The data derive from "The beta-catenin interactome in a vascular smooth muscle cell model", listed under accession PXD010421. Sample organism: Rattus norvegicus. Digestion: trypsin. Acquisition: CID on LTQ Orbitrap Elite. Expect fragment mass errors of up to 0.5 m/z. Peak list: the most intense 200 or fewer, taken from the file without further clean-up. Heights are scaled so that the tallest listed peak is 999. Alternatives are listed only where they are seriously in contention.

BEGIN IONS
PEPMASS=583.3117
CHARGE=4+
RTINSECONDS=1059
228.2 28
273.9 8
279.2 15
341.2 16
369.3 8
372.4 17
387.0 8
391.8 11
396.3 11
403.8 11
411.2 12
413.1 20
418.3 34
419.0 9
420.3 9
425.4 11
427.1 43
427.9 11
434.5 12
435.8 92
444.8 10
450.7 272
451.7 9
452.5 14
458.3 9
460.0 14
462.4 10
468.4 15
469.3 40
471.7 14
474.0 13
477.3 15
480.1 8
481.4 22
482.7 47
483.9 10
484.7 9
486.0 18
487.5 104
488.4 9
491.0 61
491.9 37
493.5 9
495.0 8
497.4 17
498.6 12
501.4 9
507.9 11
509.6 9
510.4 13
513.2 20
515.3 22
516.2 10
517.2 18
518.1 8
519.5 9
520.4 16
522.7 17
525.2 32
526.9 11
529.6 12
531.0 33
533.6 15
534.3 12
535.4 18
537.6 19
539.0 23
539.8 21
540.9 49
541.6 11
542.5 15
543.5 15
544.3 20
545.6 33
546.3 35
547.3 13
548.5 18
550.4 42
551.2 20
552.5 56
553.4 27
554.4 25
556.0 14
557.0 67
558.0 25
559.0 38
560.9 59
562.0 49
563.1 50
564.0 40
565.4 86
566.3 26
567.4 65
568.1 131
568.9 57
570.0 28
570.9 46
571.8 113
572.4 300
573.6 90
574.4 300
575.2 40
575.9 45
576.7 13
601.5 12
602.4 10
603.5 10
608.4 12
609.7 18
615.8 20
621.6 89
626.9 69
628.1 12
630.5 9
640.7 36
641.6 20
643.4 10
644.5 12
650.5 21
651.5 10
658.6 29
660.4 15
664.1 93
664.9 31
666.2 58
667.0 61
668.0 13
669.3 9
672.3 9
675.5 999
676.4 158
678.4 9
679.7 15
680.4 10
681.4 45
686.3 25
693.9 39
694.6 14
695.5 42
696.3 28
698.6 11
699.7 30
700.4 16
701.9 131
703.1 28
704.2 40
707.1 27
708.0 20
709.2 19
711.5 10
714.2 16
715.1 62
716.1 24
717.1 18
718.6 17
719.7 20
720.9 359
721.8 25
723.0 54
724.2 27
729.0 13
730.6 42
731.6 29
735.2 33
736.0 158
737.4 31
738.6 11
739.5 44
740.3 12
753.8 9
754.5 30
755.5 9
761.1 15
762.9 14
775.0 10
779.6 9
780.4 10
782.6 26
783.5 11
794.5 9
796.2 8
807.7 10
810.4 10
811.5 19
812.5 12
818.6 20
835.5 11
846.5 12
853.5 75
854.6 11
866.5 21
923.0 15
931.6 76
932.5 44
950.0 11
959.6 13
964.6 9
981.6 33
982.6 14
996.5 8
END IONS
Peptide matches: {"(cam)-LGIKPESAQPHRPTTNPNTSK": "80%"}
Measured neutral mass: 2329.218 Da
Marked peaks:
- 228.2: b2
- 450.7: y12 3+
- 469.3: b4
- 487.5: y13-H2O 3+
- 546.3: y5
- 547.3: y5 isotope
- 621.6: y17 3+
- 664.1: y18 3+
- 675.5: y12 2+
- 695.5: b6
- 701.9: y19 3+
- 720.9: y20 3+
- 782.6: b7
- 783.5: b7 isotope
- 853.5: b8
- 854.6: b8 isotope
- 981.6: b9
- 982.6: b9 isotope